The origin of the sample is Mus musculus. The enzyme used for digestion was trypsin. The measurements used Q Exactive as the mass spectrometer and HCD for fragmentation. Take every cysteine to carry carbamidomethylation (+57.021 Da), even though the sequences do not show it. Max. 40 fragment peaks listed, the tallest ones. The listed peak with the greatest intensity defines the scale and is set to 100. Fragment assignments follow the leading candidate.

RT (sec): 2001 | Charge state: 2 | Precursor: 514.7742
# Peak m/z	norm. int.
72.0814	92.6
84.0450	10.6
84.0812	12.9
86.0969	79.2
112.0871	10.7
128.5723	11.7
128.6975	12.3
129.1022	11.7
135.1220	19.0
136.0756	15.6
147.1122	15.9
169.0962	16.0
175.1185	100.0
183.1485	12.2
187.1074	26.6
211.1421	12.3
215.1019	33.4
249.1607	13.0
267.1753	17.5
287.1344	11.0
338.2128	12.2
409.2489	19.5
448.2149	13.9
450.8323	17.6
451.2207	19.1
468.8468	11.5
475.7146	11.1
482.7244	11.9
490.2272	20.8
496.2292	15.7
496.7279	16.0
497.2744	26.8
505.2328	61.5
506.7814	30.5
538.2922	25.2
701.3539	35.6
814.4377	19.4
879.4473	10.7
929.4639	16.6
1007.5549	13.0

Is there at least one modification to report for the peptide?
Yes, this peptide carries a heavy SILAC label on K9.

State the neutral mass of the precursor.
It is 1027.534 Da, since (m/z − 1.00728) × 2 gives that value.

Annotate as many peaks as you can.
267.18 is y2 +NK[+6.0201], 338.21 is y3 +A, 409.25 is y4 +A, 538.29 is y5 +E, 701.35 is y6 +Y, 814.44 is y7 +L, 929.46 is y8 +D, 215.10 is b2 +VD, 135.12 is y1-H2O, 187.11 is a2, 72.08 is V immonium, 84.05 is E-H2O immonium, 86.10 is L/I immonium, 136.08 is Y immonium

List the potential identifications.
1. VDLYEAANK[+6.0201] (0.99)

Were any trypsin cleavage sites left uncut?
There are none.

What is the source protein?
Prostaglandin E synthase 2 (Ptges2, Q8BWM0), residues 304 to 312.

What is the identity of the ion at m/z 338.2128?
Identity of m/z 338.2128: y3 - the last 3 residues (ANK), charge 1+.